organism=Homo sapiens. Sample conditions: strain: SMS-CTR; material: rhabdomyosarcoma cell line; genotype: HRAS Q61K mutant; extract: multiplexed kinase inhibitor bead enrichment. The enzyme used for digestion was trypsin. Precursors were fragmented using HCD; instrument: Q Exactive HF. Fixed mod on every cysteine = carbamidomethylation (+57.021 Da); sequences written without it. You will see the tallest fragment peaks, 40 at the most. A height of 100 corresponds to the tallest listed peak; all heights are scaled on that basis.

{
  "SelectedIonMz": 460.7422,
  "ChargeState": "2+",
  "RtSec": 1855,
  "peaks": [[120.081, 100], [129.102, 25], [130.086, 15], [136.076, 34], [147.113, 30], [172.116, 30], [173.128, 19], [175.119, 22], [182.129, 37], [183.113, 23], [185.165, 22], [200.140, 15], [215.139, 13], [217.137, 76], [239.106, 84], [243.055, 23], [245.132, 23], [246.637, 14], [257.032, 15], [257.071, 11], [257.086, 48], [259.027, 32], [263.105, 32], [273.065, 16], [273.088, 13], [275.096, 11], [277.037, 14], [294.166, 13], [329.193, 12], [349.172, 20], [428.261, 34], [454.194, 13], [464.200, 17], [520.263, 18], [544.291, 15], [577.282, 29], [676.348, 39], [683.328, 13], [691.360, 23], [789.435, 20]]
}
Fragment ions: 217.137 = a2, 676.348 = y6, 147.113 = y1, 577.282 = y5, 129.102 = y1-H2O, 245.132 = b2, 349.172 = y3, 789.435 = y7, 464.200 = y4, 130.086 = y1-NH3
Assignment: MLVLDSDK, almost certain
Molecular formula: C39H69N9O14S | Calculated mass: 919.4685 Da | Precursor mass error: +1.5 ppm | Cleavages seen: 6 of 7 | Species: Homo sapiens